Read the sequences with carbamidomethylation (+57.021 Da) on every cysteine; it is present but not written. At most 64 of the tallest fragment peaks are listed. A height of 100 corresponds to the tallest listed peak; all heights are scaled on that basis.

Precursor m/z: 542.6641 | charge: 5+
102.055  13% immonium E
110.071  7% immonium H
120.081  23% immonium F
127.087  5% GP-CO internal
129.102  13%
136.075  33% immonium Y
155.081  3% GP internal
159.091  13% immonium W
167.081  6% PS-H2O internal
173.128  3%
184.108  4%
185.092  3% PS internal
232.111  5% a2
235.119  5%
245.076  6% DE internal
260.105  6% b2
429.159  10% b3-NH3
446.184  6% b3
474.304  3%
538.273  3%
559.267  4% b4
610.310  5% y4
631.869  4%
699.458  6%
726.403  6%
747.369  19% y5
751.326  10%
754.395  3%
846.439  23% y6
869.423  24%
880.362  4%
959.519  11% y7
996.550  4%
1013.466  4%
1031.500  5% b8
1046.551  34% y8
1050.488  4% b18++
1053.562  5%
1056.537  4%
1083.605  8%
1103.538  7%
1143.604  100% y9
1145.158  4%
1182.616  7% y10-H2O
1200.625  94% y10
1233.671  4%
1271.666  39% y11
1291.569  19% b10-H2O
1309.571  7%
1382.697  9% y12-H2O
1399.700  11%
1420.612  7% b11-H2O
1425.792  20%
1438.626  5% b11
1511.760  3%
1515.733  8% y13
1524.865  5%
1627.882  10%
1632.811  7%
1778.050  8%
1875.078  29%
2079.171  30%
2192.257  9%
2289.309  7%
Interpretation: QMWISKQEYDEAGPSIVHRKCF, almost certain, 99%
Modifications: only the fixed ones
Elemental formula: C120H181N33O35S2
Precursor error: +0.1 ppm
Explained intensity: 66%
Bond coverage: 13 of 21
Precursor neutral mass: 2708.284 Da
Residues the ladder does not order: Q1-M2, S5-E8, D10-E11, R19-F22

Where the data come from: This one is from Mus musculus. The study asks whether raised plasma GLP-1 and PYY after bariatric surgery come from changes in gut hormone production. Peptides were profiled in stomach, intestinal regions and pancreas of mice after vertical sleeve gastrectomy or sham surgery. The sample: extract: 80% acetonitrile supernatant, HLB solid phase extraction, reduced and alkylated peptides. Take into account that no protease digestion was applied to these peptides. For these measurements the instrument was Q Exactive.